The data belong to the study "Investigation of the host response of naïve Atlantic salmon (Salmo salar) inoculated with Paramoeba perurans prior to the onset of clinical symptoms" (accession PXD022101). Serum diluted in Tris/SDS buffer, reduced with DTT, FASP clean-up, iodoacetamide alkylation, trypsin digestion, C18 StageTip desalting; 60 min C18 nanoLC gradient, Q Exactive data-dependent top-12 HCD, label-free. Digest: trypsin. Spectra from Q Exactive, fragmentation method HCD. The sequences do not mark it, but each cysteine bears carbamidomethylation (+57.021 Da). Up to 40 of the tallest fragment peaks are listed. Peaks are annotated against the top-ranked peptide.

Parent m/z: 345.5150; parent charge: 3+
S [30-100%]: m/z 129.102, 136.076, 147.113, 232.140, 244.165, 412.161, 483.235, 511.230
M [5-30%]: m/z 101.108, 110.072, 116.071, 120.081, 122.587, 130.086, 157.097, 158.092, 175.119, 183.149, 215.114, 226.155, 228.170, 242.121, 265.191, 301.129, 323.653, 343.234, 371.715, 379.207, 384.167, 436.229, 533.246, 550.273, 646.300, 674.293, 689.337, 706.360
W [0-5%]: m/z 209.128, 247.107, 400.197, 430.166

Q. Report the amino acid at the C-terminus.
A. K, that is, lysine.

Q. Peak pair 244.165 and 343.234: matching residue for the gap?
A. Measured gap 99.069 versus residue mass 99.068: a match to valine (V).

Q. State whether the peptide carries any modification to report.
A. Nope.

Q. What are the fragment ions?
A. 101.108 is immonium K, 110.072 is immonium H, 122.587 is y2 2+, 129.102 is y1-H2O, 130.086 is y1-NH3, 136.076 is immonium Y, 147.113 is y1, 226.155 is y2-H2O, 244.165 is y2, 301.129 is YH internal, 343.234 is y3, 371.715 is y6 2+, 400.197 is YHV internal, 412.161 is b3-H2O, 511.230 is b4-H2O, 674.293 is b5-H2O

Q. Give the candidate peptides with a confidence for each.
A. EYHVYVPK (confidence 0.99)
Looks chimeric with: VKVGVNGFGR, 3+, precursor 344.87. Ions: 175.119 is y1, 228.170 is b2, 232.140 is y2, 379.207 is y3, 436.229 is y4, 550.273 is y5, 706.360 is y7